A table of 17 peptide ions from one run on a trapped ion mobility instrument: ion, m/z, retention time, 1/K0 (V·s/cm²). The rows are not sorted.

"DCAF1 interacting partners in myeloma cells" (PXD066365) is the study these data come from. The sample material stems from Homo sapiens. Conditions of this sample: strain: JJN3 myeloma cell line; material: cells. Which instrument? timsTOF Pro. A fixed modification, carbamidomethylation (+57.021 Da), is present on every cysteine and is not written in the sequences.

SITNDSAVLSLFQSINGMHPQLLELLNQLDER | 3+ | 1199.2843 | 118.7 min | 1.155
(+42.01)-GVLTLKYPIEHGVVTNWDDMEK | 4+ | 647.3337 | 95.6 min | 0.797
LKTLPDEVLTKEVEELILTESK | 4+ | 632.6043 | 107.6 min | 0.892
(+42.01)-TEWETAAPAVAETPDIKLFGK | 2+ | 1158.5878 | 103.0 min | 1.277
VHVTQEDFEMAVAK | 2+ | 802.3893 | 63.8 min | 1.077
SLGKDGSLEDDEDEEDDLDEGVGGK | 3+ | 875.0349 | 66.4 min | 0.950
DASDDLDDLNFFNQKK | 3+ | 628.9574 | 90.8 min | 0.881
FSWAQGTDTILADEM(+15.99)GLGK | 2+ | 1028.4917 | 97.9 min | 1.150
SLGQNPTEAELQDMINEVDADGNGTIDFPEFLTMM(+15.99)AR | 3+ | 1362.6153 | 118.7 min | 1.199
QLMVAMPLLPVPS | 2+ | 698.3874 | 112.0 min | 0.966
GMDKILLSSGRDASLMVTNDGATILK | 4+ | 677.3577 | 95.2 min | 0.938
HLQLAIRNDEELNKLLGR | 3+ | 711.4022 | 80.9 min | 0.939
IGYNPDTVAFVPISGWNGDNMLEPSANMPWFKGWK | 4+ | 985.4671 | 113.0 min | 1.061
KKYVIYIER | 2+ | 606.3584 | 41.0 min | 0.905
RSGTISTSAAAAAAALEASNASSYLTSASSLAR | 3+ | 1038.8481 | 101.1 min | 1.230
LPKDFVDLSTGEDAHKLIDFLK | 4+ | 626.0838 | 99.5 min | 0.888
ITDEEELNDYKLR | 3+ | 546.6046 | 59.9 min | 0.841